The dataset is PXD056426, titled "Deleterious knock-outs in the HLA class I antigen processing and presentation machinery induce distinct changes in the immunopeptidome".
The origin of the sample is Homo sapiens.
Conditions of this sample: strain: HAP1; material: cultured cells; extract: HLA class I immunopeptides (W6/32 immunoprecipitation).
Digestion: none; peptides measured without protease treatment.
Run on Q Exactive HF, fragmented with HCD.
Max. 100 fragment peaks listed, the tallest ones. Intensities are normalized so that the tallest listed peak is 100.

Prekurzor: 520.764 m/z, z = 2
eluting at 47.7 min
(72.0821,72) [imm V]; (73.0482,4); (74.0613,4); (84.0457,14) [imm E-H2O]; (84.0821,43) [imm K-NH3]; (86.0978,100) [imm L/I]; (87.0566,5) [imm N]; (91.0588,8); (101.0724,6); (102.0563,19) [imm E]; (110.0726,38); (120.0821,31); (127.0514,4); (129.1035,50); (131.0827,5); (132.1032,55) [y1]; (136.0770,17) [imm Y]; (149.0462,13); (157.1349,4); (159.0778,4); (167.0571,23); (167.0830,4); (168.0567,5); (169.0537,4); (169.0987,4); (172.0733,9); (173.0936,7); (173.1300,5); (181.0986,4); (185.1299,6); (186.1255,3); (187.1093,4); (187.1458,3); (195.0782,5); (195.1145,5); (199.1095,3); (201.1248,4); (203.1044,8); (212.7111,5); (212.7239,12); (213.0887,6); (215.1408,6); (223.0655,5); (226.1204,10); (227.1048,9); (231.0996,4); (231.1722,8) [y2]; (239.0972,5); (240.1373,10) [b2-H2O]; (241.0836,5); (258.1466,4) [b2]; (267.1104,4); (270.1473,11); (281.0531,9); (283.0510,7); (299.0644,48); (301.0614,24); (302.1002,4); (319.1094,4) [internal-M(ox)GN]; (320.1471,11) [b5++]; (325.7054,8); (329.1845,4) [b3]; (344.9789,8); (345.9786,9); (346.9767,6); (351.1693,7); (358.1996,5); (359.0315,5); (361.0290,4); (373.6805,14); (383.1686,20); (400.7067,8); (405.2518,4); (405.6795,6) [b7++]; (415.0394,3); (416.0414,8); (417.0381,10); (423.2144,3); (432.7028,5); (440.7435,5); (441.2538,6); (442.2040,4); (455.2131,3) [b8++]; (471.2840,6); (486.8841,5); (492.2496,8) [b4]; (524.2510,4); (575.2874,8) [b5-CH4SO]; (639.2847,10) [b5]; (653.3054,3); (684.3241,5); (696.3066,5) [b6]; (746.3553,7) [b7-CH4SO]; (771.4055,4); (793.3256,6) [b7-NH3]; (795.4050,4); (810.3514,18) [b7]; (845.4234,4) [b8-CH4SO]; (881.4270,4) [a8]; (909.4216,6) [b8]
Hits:
1) KEAYM(ox)GNVL	confident
Calculated monoisotopic mass: 1039.5008 Da; Intensity explained: 42%; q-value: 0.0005; From protein: Acetyl-CoA acetyltransferase, mitochondrial (ACAT1, P24752); Measured neutral mass: 1039.513 Da